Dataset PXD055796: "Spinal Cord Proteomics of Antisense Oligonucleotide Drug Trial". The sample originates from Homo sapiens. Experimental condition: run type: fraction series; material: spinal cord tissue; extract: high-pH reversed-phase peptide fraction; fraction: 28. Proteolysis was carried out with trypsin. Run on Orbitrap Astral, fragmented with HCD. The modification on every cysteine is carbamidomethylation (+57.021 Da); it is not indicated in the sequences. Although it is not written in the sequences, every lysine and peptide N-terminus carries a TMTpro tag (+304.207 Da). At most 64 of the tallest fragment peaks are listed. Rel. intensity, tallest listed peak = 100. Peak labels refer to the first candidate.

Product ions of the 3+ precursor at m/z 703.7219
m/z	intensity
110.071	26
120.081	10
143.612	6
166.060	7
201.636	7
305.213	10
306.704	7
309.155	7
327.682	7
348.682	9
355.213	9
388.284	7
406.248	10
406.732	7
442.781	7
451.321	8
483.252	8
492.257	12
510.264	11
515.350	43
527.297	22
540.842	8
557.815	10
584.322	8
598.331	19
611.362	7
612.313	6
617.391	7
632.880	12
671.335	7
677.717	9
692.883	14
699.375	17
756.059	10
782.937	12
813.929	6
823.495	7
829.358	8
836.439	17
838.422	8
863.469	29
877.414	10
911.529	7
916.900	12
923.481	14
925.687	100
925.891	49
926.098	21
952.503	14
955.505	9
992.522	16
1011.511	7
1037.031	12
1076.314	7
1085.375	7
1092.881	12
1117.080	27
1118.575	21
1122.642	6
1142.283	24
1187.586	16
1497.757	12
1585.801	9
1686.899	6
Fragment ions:
immonium H	110.071
immonium F	120.081
intact tag	305.213
internal PPN	309.155
y9-H2O 2+	483.252
y9 2+	492.257
y5-NH3	510.264
b2	515.350
y5	527.297
y6	598.331
internal PPNVGF	612.313
y7	699.375
b12-H2O 2+	782.937
b5	823.495
y8	836.439
y11	1187.586
y14	1497.757
Candidates, best first:
* PLPPNVGFFHTAPPTGR, 99%
Error: -2.5 ppm
Share of listed intensity explained: 29%
Backbone bonds with an ion: 9 of 16
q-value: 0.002
Protein match: Serine/threonine-protein kinase WNK2 (WNK2, Q9Y3S1)
Taxon: Homo sapiens
Precursor neutral mass: 2108.144 Da
Stretches of unproven order: P1-L2, P4-N5, G7-F8, P13-R17